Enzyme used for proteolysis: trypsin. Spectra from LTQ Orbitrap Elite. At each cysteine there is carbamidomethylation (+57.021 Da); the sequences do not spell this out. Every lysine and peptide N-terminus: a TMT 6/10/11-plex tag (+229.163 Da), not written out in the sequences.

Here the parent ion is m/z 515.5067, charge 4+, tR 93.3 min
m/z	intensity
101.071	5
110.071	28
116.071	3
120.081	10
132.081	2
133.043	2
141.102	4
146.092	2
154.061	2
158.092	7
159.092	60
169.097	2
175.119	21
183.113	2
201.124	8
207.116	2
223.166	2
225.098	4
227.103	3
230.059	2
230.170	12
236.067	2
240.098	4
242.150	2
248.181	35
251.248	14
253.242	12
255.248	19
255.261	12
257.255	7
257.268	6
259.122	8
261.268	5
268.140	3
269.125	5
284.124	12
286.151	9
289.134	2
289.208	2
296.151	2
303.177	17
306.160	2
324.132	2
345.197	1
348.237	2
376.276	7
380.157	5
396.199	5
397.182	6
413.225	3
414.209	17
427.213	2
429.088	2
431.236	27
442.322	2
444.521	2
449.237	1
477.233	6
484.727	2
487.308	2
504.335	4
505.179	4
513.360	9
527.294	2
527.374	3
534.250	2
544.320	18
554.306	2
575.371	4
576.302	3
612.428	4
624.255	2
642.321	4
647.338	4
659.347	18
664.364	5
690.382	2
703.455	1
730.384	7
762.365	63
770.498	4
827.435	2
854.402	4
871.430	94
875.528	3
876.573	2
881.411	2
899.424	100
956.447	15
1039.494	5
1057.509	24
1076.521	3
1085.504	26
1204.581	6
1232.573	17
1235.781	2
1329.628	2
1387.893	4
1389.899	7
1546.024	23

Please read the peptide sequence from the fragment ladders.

Neutral precursor mass: 2057.998 Da, from m/z 515.5067 at charge 4+.

y-ion series, C-terminus onward, starting at 19.018 (water plus a proton):
y1 175.119: +156.101 = R
y2 303.177: +128.058 = Q
y3 431.236: +128.059 = Q
y4 544.320: +113.084 = L/I
y5 659.347: +115.027 = D
y6 730.384: +71.037 = A
y7 827.435: +97.051 = P
Intact peptide (MH+) less the final y ion: 1231.57 = an open gap

b series, read from the N-terminus, beginning at a proton (1.007):
b2 477.233: +476.226 = a gap that fits C(+57.02) + S, after taking off the terminal +229.16 (order open)
b3 576.302: +99.069 = V
b4 647.338: +71.036 = A
b5 762.365: +115.027 = D
b6 899.424: +137.059 = H
b7 1085.504: +186.080 = W
b8 1232.573: +147.069 = F
b9 1329.628: +97.055 = P

What the steps support is <gap 476.226>VADHWFPADLQQR; they leave the rest open. I and L are not distinguished.

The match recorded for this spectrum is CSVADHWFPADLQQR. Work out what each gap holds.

- (tmt)-C(cam)S: calculated 476.226, observed 476.226
Peptide mass: 2057.994 Da (calculated).

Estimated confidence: 0.99
Peak labels: {"immonium Q": 101.071, "immonium H": 110.071, "immonium F": 120.081, "immonium C(cam)": 133.043, "int. PA-CO": 141.102, "y1-NH3": 158.092, "immonium W": 159.092, "int. PA": 169.097, "y1": 175.119, "whole tag": 230.170, "int. LQ": 242.150, "int. PAD": 284.124, "y2-NH3": 286.151, "y2": 303.177, "int. ADH": 324.132, "y3-H2O": 413.225, "y3-NH3": 414.209, "y3": 431.236, "a2": 449.237, "b2": 477.233, "y4-NH3": 527.294, "b7-H2O^2": 534.250, "y4": 544.320, "b3": 576.302, "y5-NH3": 642.321, "b4": 647.338, "y5": 659.347, "y6": 730.384, "b5": 762.365, "y7": 827.435, "a6": 871.430, "b6-H2O": 881.411, "b6": 899.424, "a7": 1057.509, "b7": 1085.504, "a8": 1204.581, "b8": 1232.573, "b9": 1329.628}